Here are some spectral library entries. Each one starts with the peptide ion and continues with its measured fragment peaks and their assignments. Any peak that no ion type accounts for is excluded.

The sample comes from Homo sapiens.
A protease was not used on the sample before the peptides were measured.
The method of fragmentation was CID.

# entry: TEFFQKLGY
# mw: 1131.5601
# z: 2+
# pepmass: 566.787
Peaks
182.081;41 = y1 | 203.102;96 = a2 | 221.091;27 = y2-H2O | 231.097;415 = b2 |
239.103;157 = y2 | 352.187;37 = y3 | 378.165;145 = b3 | 451.742;178 = y7^2+ |
480.280;242 = y4 | 525.234;48 = b4 | 591.312;29 = y5-NH3 | 608.338;219 = y5 |
635.281;28 = b5-H2O | 653.291;115 = b5 | 755.408;404 = y6 | 781.391;39 = b6 |
885.446;38 = y7-NH3 | 894.471;339 = b7 | 902.475;999 = y7 | 951.488;180 = b8
Estimated probability: 0.99

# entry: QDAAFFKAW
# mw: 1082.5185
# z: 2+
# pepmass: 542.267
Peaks
205.097;121 = y1 | 276.133;268 = y2 | 298.102;99 = b3-NH3 | 315.129;100 = b3 |
369.139;402 = b4-NH3 | 386.167;96 = b4 | 404.229;418 = y3 | 431.216;270 = b8-H2O^2+ |
515.223;96 = b5-H2O | 516.210;313 = b5-NH3 | 551.297;999 = y4 | 662.294;121 = b6-H2O |
663.278;117 = b6-NH3 | 698.366;825 = y5 | 769.400;224 = y6 | 790.386;275 = b7-H2O |
840.439;289 = y7 | 862.412;133 = b8-NH3
Estimated probability: 0.99

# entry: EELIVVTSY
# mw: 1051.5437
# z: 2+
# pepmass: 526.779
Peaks
189.087;29 = internal TS | 370.160;632 = y3 | 469.228;49 = y4 | 568.299;45 = y5 |
584.328;143 = b5 | 683.396;999 = b6 | 871.466;31 = b8
Estimated probability: 0.95

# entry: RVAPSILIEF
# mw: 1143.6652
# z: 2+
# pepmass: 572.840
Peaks
277.117;302 = y2-H2O | 295.129;220 = y2 | 327.213;59 = b3 | 369.236;48 = b7^2+ |
408.213;100 = y3 | 425.777;344 = b8^2+ | 490.299;999 = b9^2+ | 521.299;55 = y4 |
624.381;120 = b6 | 737.464;318 = b7 | 850.547;687 = b8 | 979.588;193 = b9
Estimated probability: 0.99